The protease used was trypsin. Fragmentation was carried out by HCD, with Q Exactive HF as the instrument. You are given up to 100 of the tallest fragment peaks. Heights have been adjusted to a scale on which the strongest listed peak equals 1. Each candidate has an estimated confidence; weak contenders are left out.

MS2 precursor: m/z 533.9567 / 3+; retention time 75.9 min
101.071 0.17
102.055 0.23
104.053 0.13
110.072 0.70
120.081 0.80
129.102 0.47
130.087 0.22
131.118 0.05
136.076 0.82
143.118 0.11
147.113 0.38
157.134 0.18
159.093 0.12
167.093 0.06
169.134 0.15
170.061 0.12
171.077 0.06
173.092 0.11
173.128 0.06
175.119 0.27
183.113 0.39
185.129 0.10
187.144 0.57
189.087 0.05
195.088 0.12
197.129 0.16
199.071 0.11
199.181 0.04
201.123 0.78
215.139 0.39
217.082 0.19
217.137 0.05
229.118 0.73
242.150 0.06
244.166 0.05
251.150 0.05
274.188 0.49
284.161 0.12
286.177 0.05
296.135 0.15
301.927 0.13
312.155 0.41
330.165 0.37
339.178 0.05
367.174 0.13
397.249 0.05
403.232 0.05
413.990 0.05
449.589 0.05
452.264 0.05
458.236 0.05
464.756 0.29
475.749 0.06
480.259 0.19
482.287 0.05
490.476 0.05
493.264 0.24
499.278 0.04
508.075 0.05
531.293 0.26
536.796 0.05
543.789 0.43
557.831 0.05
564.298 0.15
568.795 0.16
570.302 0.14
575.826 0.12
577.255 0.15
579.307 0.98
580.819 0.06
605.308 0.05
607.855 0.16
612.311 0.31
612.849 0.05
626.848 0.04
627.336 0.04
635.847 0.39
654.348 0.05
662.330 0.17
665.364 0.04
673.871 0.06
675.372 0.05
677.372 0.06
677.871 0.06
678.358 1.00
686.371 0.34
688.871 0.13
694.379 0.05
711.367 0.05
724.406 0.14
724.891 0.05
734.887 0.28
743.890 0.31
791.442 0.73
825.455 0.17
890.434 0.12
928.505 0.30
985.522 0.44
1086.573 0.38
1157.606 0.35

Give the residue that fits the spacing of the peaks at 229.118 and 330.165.
The observed gap, 101.047, agrees with the residue mass of threonine (T), 101.048.

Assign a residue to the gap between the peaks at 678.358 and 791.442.
Delta = 113.084; match: leucine or isoleucine (L/I) (residue mass 113.084).

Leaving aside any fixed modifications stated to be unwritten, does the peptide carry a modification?
Modifications to report: none.

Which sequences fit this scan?
LDTLATGHLFQEVR
Confidence: secure, 99%

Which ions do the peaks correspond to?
{"175.119": "y1", "274.188": "y2", "403.232": "y3", "531.293": "y4", "678.358": "y5", "791.442": "y6", "928.505": "y7", "464.756": "y7(2+)", "985.522": "y8", "493.264": "y8(2+)", "1086.573": "y9", "543.789": "y9(2+)", "1157.606": "y10", "579.307": "y10(2+)", "635.847": "y11(2+)", "686.371": "y12(2+)", "743.890": "y13(2+)", "229.118": "b2", "330.165": "b3", "570.302": "y10-18(2+)", "626.848": "y11-18(2+)", "627.336": "y11-17(2+)", "677.372": "y12-18(2+)", "734.887": "y13-18(2+)", "312.155": "b3-18", "654.348": "b7-18", "201.123": "a2", "157.134": "internal LA-28", "167.093": "internal GH-28", "173.092": "internal AT", "185.129": "internal LA", "187.144": "internal TL-28", "189.087": "internal DT-28", "195.088": "internal GH", "197.129": "internal TL-18", "199.071": "internal DT-18", "215.139": "internal TL", "217.082": "internal DT", "251.150": "internal HL", "286.177": "internal TLA", "296.135": "internal TGH", "367.174": "internal ATGH", "101.071": "imm Q", "102.055": "imm E", "110.072": "imm H", "120.081": "imm F", "677.871": "y12-18(2+) isotope"}

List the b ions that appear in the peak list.
b2 and b3.

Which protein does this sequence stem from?
SNF-related serine/threonine-protein kinase (Snrk, Q8VDU5), residues 52 to 65.

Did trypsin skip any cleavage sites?
No site was missed.

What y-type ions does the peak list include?
y1, y2, y3, y4, y5, y6, y7, y8, y9, y10, y11, y12 and y13.